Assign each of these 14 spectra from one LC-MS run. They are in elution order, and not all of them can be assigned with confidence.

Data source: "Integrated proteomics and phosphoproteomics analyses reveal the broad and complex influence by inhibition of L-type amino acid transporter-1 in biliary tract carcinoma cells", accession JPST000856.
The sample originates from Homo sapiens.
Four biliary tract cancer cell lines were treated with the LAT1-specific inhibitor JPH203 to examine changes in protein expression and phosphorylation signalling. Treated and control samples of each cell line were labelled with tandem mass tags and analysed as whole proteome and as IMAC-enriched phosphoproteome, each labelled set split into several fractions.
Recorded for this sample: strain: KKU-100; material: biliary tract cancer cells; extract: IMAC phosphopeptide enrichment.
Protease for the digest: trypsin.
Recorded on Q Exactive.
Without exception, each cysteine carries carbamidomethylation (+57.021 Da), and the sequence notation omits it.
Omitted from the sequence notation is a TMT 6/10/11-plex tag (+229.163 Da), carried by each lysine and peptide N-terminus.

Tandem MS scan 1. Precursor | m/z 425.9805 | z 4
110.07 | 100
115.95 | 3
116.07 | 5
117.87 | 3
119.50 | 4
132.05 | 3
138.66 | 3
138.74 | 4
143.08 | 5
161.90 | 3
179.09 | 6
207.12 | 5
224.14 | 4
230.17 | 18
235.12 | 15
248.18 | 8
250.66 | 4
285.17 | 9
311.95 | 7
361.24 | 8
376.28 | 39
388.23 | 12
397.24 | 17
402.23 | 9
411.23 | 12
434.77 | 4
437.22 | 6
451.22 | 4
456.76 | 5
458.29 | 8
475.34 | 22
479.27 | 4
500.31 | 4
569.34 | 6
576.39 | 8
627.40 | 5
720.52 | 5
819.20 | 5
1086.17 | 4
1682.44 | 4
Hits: {"NRS[Phospho]PHHSTVK": "confident"}
Formula: C64[13C]8H120N21[15N]2O22P; Calculated mass: 1699.8925 Da; Cleavages seen: 5 of 9; Source protein: Smad nuclear-interacting protein 1 (SNIP1, Q8TAD8); Precursor neutral mass: 1699.893 Da
Peak identities: y1 (376.28), y2 (475.34), y3 (576.39), b2 (500.31), b2^2+ (250.66), b5^2+ (451.22), b3-H3PO4 (569.34), b3-H3PO4^2+ (285.17), b5-H3PO4^2+ (402.23), int(PH-CO) (207.12), int(PH) (235.12), imm(H) (110.07), cleaved tag (230.17)

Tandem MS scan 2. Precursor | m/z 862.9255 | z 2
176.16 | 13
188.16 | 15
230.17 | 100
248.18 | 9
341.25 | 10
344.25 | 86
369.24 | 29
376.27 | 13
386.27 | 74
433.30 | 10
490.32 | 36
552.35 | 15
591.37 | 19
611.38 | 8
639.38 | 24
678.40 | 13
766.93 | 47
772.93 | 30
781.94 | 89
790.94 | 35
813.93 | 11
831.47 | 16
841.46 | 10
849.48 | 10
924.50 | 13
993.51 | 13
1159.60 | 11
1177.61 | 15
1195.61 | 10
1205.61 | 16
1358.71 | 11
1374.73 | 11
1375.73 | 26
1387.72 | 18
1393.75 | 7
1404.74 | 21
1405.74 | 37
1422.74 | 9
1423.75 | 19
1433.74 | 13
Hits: {"RPS[Phospho]SM[Oxidation]YSTGGK": "tentative", "RPSS[Phospho]M[Oxidation]YSTGGK": "tentative"}
Localization is not certain.
Source protein: Tripartite motif-containing protein 3 (TRIM3, O75382); Precursor neutral mass: 1723.836 Da
Peak identities for the first candidate: y1 (376.27), y2 (433.30), y3 (490.32), y4 (591.37), y5 (678.40), y6 (841.46), b1 (386.27), y7-CH4SO (924.50), b3-H3PO4 (552.35), b4-H3PO4 (639.38), parent-H3PO4^2+ (813.93), cleaved tag (230.17)

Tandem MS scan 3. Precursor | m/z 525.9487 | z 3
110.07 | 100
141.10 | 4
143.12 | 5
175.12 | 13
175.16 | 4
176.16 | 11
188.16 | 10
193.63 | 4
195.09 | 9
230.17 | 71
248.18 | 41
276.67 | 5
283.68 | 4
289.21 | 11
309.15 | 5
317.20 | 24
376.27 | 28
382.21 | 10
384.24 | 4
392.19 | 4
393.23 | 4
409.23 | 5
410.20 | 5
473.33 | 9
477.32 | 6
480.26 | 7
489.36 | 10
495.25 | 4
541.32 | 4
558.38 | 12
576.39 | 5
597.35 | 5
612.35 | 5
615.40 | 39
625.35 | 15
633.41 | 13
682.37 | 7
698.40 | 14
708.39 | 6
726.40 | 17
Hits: {"SPPGGTHGS[Phospho]LK": "fairly confident", "SPPGGT[Phospho]HGSLK": "doubtful"}
Localization is not certain.
Formula: C60[13C]8H113N16[15N]2O22P; Calculated mass: 1574.8224 Da; Cleavages seen: 5 of 10; Source protein: Adhesion G protein-coupled receptor L1 (ADGRL1, O94910); Precursor neutral mass: 1574.824 Da
Peak identities for the first candidate: y1 (376.27), y2 (489.36), b1 (317.20), b5 (625.35), b6 (726.40), y3-H3PO4 (558.38), y4-H3PO4 (615.40), b6-H2O (708.39), b9-H3PO4^2+ (495.25), a1 (289.21), a5 (597.35), a6 (698.40), int(HG) (195.09), int(PPGG) (309.15), int(PPGGT) (410.20), imm(H) (110.07), cleaved tag (230.17)

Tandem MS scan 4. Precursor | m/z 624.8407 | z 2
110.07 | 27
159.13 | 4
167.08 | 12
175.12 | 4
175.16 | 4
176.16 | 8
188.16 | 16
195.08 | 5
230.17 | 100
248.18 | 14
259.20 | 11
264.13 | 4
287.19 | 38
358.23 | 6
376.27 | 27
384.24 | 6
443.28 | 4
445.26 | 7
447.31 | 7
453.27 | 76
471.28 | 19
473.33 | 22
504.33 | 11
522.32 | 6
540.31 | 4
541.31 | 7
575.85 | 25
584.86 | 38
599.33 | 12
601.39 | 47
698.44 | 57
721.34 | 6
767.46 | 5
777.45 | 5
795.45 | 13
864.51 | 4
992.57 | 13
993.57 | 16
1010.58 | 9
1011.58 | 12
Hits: {"GPS[Phospho]PPGAK": "confident"}
Formula: C47[13C]8H92N11[15N]2O17P; Calculated mass: 1247.6681 Da; Cleavages seen: 7 of 7; Source protein: ATPase WRNIP1 (WRNIP1, Q96S55); Precursor neutral mass: 1247.667 Da
Peak identities: y1 (376.27), y2 (447.31), y3 (504.33), y4 (601.39), y5 (698.44), b1 (287.19), b2 (384.24), y6-H3PO4 (767.46), y7-H3PO4 (864.51), b3-H3PO4 (453.27), a1 (259.20), parent-H3PO4^2+ (575.85), cleaved tag (230.17)

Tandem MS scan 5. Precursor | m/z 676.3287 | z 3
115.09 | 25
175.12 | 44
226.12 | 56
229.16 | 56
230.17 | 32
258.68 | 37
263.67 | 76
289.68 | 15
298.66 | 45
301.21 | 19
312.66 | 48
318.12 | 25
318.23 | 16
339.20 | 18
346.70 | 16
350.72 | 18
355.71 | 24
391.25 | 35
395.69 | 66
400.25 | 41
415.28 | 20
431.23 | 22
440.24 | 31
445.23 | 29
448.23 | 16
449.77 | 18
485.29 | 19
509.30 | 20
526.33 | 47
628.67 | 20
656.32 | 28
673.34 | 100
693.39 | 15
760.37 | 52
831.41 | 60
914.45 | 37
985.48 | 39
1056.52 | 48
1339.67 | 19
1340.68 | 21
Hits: {"ARS[Phospho]PSVAAM[Oxidation]ASPQLCR": "confident"}
Formula: C77[13C]4H141N25[15N]O28PS2; Calculated mass: 2025.9692 Da; Cleavages seen: 8 of 15; Source protein: Isoform 2 of 3-mercaptopyruvate sulfurtransferase (MPST, P25325-2); Precursor neutral mass: 2025.964 Da
Peak identities: y1 (175.12), y3 (448.23), y5 (673.34), y6 (760.37), y7 (831.41), b1 (301.21), b2^2+ (229.16), b3^2+ (312.66), y2-NH3 (318.12), y5-NH3 (656.32), y8-CH4SO (914.45), y9-CH4SO (985.48), y10-CH4SO (1056.52), y13-CH4SO (1339.67), b3-H3PO4 (526.33), b3-H3PO4^2+ (263.67), b5-H3PO4^2+ (355.71), b5-H2O^2+ (395.69), b6-H2O^2+ (445.23), int(PQ) (226.12), int(PQL) (339.20), cleaved tag (230.17), y13-CH4SO 13C (1340.68)

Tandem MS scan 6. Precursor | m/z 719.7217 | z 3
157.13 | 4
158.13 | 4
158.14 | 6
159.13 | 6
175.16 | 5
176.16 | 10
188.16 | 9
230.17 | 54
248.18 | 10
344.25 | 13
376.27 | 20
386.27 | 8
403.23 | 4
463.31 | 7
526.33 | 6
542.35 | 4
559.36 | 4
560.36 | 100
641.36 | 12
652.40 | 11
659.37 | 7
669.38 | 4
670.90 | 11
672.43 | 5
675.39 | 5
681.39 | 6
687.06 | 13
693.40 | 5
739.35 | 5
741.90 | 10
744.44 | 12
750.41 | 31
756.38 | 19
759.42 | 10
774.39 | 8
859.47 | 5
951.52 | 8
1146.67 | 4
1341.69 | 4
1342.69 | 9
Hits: {"RAS[Phospho]DDGKLTDPSK": "leaning", "RASDDGKLT[Phospho]DPSK": "doubtful"}
Localization is not certain.
Source protein: RAF proto-oncogene serine/threonine-protein kinase (RAF1, P04049); Precursor neutral mass: 2156.143 Da
Peak identities for the first candidate: y1 (376.27), y2 (463.31), y3 (560.36), y4 (675.39), y8^2+ (652.40), b1 (386.27), y3-H2O (542.35), b3-H3PO4 (526.33), b4-H3PO4 (641.36), b5-H3PO4 (756.38), b10-H3PO4^2+ (750.41), parent-H3PO4^3+ (687.06), cleaved tag (230.17)

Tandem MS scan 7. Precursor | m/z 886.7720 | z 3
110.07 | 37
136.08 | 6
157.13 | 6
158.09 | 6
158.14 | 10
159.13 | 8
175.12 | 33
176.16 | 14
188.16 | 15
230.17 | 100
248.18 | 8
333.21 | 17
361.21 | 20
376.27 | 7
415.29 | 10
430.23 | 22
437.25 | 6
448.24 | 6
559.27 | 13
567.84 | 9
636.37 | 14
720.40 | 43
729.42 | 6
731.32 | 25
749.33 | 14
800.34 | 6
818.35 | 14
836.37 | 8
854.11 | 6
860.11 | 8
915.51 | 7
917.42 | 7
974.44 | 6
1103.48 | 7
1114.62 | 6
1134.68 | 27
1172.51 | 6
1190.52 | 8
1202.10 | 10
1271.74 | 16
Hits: {"MSEGDS[Phospho]VGESVHGKPSVVYR": "tentative", "MS[Phospho]EGDSVGESVHGKPSVVYR": "doubtful"}
Localization is not certain.
Source protein: Protein RER1 (RER1, O15258); Precursor neutral mass: 2657.294 Da
Peak identities for the first candidate: y1 (175.12), y3 (437.25), y6 (720.40), y8 (1134.68), y8^2+ (567.84), y9 (1271.74), y9^2+ (636.37), y11^2+ (729.42), b1 (361.21), b2 (448.24), b5 (749.33), y1-NH3 (158.09), b2-H2O (430.23), b3-H2O (559.27), b5-H2O (731.32), b6-H3PO4 (818.35), b7-H3PO4 (917.42), b8-H3PO4 (974.44), b9-H3PO4 (1103.48), b10-H3PO4 (1190.52), a1 (333.21), parent-H3PO4^3+ (854.11), int(GK) (415.29), imm(H) (110.07), imm(Y) (136.08), cleaved tag (230.17)

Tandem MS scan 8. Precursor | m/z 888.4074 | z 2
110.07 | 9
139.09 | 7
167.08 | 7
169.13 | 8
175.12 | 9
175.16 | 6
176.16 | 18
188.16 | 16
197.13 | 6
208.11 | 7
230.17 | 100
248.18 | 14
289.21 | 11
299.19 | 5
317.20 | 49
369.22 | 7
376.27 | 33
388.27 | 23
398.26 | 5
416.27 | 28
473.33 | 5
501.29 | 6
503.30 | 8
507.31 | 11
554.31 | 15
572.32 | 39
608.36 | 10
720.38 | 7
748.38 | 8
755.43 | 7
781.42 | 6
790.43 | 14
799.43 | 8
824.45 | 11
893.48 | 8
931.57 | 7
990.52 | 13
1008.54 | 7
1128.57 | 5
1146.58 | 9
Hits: {"SVSS[Phospho]PSS[Phospho]FTMK": "fairly confident", "SVSS[Phospho]PS[Phospho]SFTMK": "doubtful"}
Localization is not certain.
Formula: C65[13C]8H122N14[15N]2O28P2S; Calculated mass: 1774.8020 Da; Cleavages seen: 7 of 10; Source protein: Receptor-type tyrosine-protein phosphatase mu (PTPRM, P28827); Precursor neutral mass: 1774.800 Da
Peak identities for the first candidate: y1 (376.27), y2 (507.31), y3 (608.36), y4 (755.43), b1 (317.20), b2 (416.27), b3 (503.30), y5-H3PO4 (824.45), y7-H3PO4 (1008.54), b2-H2O (398.26), b4-H3PO4 (572.32), a1 (289.21), a2 (388.27), cleaved tag (230.17)

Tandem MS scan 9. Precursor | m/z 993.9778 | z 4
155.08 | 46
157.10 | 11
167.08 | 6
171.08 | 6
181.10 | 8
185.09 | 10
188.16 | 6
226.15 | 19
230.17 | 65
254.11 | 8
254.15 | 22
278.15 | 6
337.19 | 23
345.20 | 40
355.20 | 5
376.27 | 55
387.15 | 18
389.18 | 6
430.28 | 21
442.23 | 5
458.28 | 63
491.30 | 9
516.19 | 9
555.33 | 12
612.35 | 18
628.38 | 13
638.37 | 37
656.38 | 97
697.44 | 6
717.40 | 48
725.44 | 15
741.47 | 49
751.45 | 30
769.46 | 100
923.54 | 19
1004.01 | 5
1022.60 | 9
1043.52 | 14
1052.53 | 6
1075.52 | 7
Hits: {"DLPTIPGVTSPSSDEPPM[Oxidation]EASQSHLRNS[Phospho]PEDK": "tentative", "DLPTIPGVTS[Phospho]PSSDEPPM[Oxidation]EASQSHLRNSPEDK": "doubtful", "DLPTIPGVTSPSSDEPPM[Oxidation]EASQS[Phospho]HLRNSPEDK": "doubtful", "DLPTIPGVTSPSSDEPPM[Oxidation]EAS[Phospho]QSHLRNSPEDK": "doubtful"}
Localization is not certain.
Precursor neutral mass: 3971.882 Da
Peak identities for the first candidate: y1 (376.27), y2 (491.30), y4 (717.40), b1 (345.20), b2 (458.28), b3 (555.33), b4 (656.38), b5 (769.46), b7 (923.54), b8 (1022.60), y17-H3PO4^2+ (1075.52), b4-H2O (638.37), b5-H2O (751.45), a2 (430.28), a4 (628.38), a5 (741.47), int(PG) (155.08), int(GV) (157.10), int(SP-H2O) (167.08), int(SP) (185.09), int(PGV) (254.15), int(PGVT) (355.20), int(PSSD) (387.15), int(PGVTS) (442.23), int(PSSDE) (516.19), cleaved tag (230.17)

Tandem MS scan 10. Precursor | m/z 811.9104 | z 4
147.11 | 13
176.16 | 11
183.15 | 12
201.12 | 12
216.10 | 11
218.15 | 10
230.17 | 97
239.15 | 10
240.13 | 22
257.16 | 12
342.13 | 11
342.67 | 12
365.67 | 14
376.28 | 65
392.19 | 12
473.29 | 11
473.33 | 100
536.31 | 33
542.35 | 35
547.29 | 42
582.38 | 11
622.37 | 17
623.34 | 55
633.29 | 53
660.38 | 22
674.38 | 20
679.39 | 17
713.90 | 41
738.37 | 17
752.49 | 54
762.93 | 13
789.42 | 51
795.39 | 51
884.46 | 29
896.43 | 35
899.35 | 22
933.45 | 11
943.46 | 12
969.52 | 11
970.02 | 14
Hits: {"TSEIEPKNS[Phospho]PEDLGLSLTGDSCK": "confident"}
Formula: C126[13C]12H230N30[15N]3O51PS; Calculated mass: 3243.6190 Da; Cleavages seen: 12 of 22; Source protein: TP53-binding protein 1 (TP53BP1, Q12888); Precursor neutral mass: 3243.612 Da
Peak identities: y1 (376.28), y2 (536.31), y3 (623.34), y4 (738.37), y5 (795.39), y6 (896.43), b3 (547.29), b4 (660.38), b5 (789.42), b7^2+ (622.37), b8^2+ (679.39), b12^2+ (933.45), b9-H3PO4^2+ (713.90), b12-H3PO4^2+ (884.46), b14-H3PO4^2+ (969.52), int(LS) (201.12), int(PED) (342.13), cleaved tag (230.17), b14-H3PO4^2+ 13C (970.02)

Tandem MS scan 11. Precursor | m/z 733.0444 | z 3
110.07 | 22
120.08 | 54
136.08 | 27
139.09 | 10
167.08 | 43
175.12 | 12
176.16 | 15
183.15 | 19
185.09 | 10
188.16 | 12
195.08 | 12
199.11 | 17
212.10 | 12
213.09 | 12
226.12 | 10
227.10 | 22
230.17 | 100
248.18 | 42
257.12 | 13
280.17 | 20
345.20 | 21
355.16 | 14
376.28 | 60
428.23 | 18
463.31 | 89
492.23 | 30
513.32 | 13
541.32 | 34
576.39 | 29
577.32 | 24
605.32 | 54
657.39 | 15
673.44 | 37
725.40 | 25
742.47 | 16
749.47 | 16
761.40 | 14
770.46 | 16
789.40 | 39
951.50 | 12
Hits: {"DM[Oxidation]LPSPEQTLS[Phospho]PLSK": "fairly confident"}
Formula: C87[13C]8H160N19[15N]2O33PS; Calculated mass: 2196.1155 Da; Cleavages seen: 8 of 14; Source protein: Cordon-bleu protein-like 1 (COBLL1, Q53SF7); Precursor neutral mass: 2196.111 Da
Peak identities: y1 (376.28), y2 (463.31), y3 (576.39), y4 (673.44), b1 (345.20), b2 (492.23), b3 (605.32), b5 (789.40), y5-H3PO4 (742.47), b2-CH4SO (428.23), b3-CH4SO (541.32), b5-CH4SO (725.40), b7-CH4SO (951.50), a3 (577.32), a5 (761.40), int(PEQ) (355.16), cleaved tag (230.17)

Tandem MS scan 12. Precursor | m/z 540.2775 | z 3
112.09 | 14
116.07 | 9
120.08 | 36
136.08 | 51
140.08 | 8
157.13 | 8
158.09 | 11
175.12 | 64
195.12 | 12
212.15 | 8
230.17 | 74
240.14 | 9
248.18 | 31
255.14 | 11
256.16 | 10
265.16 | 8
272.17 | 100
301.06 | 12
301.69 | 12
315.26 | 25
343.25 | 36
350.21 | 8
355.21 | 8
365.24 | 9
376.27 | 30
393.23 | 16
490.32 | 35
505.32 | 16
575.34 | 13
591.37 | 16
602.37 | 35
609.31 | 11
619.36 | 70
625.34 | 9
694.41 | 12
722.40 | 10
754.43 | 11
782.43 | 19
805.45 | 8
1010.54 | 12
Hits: {"IFEYLDRT[Phospho]PR": "confident"}
Formula: C68[13C]4H113N17[15N]O22P; Calculated mass: 1617.8119 Da; Cleavages seen: 7 of 9; Source protein: Antigen peptide transporter 1 (TAP1, Q03518); Precursor neutral mass: 1617.811 Da
Peak identities: y1 (175.12), y2 (272.17), b1 (343.25), b2 (490.32), b3 (619.36), b4 (782.43), b6 (1010.54), y1-NH3 (158.09), y2-NH3 (255.14), y3-H3PO4 (355.21), y4-H3PO4^2+ (256.16), b8-H3PO4^2+ (625.34), a1 (315.26), a3 (591.37), a4 (754.43), imm(R-NH3) (112.09), imm(F) (120.08), imm(Y) (136.08), cleaved tag (230.17)

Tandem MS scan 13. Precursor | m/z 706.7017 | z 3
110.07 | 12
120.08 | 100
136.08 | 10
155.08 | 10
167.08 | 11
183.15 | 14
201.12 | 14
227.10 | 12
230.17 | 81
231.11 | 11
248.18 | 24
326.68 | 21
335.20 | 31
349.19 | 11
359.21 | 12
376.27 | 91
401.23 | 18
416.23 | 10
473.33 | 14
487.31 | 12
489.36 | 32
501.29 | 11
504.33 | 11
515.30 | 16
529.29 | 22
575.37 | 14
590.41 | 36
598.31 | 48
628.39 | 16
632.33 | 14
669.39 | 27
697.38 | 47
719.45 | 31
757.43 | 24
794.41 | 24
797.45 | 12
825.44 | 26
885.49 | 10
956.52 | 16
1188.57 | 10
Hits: {"GGGQS[Phospho]VQFTDIETLK": "confident"}
Formula: C84[13C]8H151N20[15N]2O32P; Calculated mass: 2117.0811 Da; Cleavages seen: 6 of 14; Source protein: Kinesin-like protein KIF23 (KIF23, Q02241); Precursor neutral mass: 2117.083 Da
Peak identities: y1 (376.27), y2 (489.36), y3 (590.41), y4 (719.45), b3 (401.23), b4 (529.29), b5-H3PO4 (598.31), b6-H3PO4 (697.38), b7-H3PO4 (825.44), b10-H3PO4 (1188.57), imm(F) (120.08), cleaved tag (230.17)

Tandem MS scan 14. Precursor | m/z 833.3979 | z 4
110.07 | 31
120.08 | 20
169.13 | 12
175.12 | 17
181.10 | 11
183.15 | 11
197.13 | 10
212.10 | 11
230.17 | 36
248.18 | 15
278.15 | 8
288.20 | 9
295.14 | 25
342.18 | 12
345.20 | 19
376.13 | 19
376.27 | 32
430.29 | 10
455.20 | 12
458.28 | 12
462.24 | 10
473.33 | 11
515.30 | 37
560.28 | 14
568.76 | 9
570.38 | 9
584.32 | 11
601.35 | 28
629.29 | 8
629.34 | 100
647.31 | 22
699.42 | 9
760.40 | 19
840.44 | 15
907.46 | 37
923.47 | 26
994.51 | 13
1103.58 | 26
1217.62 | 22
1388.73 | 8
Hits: {"DLGNPNT[Phospho]APPT[Phospho]PELHGINPVFLSSNPSR": "confident"}
Formula: C137[13C]4H223N38[15N]O50P2; Calculated mass: 3329.5686 Da; Cleavages seen: 12 of 27; Source protein: Polyhomeotic-like protein 1 (PHC1, P78364); Precursor neutral mass: 3329.562 Da
Peak identities: y1 (175.12), y5 (560.28), y6 (647.31), y7 (760.40), y8 (907.46), y10 (1103.58), y11 (1217.62), b1 (345.20), b2 (458.28), b3 (515.30), b4 (629.34), b6 (840.44), y3-NH3 (342.18), y6-H2O (629.29), b7-H3PO4 (923.47), b8-H3PO4 (994.51), a2 (430.29), a4 (601.35), int(PV-CO) (169.13), int(PV) (197.13), int(NP) (212.10), int(PPT[Phospho]) (376.13), imm(H) (110.07), imm(F) (120.08), cleaved tag (230.17)